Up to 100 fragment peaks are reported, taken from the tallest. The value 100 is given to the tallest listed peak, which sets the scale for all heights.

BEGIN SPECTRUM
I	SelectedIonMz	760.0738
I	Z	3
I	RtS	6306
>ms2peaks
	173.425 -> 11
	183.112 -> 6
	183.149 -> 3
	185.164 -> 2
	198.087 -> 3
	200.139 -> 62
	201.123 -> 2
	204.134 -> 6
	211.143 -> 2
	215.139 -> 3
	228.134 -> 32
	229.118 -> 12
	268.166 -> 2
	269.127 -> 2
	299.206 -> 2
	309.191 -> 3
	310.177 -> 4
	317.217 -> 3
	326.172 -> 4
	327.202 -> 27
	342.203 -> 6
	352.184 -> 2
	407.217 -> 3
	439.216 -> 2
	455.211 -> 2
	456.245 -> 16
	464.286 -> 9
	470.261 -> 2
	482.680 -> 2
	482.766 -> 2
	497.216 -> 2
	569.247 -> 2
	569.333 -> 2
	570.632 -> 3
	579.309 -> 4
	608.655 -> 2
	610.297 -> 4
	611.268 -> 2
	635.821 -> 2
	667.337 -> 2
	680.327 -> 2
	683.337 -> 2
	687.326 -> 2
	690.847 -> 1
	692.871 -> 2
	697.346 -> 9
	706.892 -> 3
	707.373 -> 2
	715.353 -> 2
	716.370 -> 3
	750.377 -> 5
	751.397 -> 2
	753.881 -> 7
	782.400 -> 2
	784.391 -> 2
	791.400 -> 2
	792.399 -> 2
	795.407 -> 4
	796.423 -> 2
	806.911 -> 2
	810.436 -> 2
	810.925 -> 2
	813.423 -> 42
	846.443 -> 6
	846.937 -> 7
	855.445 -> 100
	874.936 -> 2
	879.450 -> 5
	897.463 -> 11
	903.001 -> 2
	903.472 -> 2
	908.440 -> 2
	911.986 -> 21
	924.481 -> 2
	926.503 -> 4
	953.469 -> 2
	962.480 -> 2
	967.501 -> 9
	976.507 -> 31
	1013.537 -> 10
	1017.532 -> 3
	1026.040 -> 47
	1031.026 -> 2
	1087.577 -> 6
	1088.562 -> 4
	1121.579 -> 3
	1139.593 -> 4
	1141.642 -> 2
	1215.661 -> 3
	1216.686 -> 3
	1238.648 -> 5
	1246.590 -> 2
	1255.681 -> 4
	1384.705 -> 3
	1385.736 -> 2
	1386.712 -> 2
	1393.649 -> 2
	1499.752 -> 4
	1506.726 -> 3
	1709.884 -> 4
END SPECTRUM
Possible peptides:
1. NLVEIPIDENKSIPHDFIGK [0.99]
Calculated mass: 2277.2005 Da
Share of listed intensity explained: 79%
Backbone bonds with an ion: 17 of 19
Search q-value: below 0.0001
Precursor neutral mass: 2277.200 Da
What each peak is: [(183.112, "int SI-H2O"), (183.149, "int IP-CO"), (200.139, "a2"), (201.123, "int SI"), (204.134, "y2"), (211.143, "int IP"), (228.134, "b2"), (229.118, "int VE"), (299.206, "a3"), (309.191, "b3-H2O"), (310.177, "b3-NH3"), (317.217, "y3"), (326.172, "int PID"), (327.202, "b3"), (342.203, "int LVE"), (407.217, "y7 2+"), (439.216, "b4-NH3"), (455.211, "int PIDE"), (456.245, "b4"), (464.286, "y4"), (497.216, "int PHDF"), (569.333, "b5"), (579.309, "y5"), (610.297, "int PHDFI"), (692.871, "y12 2+"), (697.346, "int PIDENK"), (716.370, "y6"), (750.377, "y13 2+"), (795.407, "y7-H2O"), (806.911, "y14 2+"), (813.423, "y7"), (846.443, "y15-H2O 2+"), (846.937, "y15-NH3 2+"), (855.445, "y15 2+"), (903.472, "y16-NH3 2+"), (911.986, "y16 2+"), (926.503, "y8"), (967.501, "y17-H2O 2+"), (976.507, "y17 2+"), (1013.537, "y9"), (1017.532, "y18-NH3 2+"), (1026.040, "y18 2+"), (1141.642, "y10"), (1238.648, "y11-NH3"), (1255.681, "y11"), (1384.705, "y12"), (1499.752, "y13"), (1709.884, "y15")]

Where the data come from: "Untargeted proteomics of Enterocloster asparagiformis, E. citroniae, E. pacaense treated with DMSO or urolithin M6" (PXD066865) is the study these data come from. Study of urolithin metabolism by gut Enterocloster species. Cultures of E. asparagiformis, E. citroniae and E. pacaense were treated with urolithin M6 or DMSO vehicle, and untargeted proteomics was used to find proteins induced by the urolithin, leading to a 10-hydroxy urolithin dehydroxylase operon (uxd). Conditions of this sample: material: cell lysate; treatment: vehicle (DMSO); time: 4 h. Digestion enzyme: trypsin. Instrument used: Orbitrap Fusion.